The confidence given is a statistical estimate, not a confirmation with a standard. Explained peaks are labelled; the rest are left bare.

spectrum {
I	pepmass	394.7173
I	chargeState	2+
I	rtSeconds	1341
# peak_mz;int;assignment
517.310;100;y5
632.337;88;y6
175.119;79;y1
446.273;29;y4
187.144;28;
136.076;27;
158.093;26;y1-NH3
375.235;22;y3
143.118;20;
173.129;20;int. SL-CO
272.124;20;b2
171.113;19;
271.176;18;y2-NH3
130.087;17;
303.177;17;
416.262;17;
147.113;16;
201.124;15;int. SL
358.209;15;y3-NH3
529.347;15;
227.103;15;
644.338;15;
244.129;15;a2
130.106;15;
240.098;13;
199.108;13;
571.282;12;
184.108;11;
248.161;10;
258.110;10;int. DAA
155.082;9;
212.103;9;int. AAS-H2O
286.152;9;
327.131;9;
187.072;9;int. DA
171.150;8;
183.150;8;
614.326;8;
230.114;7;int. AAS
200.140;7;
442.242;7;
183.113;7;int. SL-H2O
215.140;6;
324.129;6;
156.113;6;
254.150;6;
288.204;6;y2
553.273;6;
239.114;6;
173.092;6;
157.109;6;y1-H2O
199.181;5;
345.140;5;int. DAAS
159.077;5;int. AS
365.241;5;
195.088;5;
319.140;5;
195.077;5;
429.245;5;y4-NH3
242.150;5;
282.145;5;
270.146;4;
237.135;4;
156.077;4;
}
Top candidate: [Carbamidomethyl]-VDAASLR - 0.90
Formula: C32H57N11O12; Calculated mass: 787.4188 Da; Error: +1.6 ppm; Backbone bonds with an ion: 6 of 6; Observed mass: 787.420 Da

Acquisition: Species of origin: Equus caballus. The digestion used trypsin. The mass spectrometer used for acquisition was Q Exactive.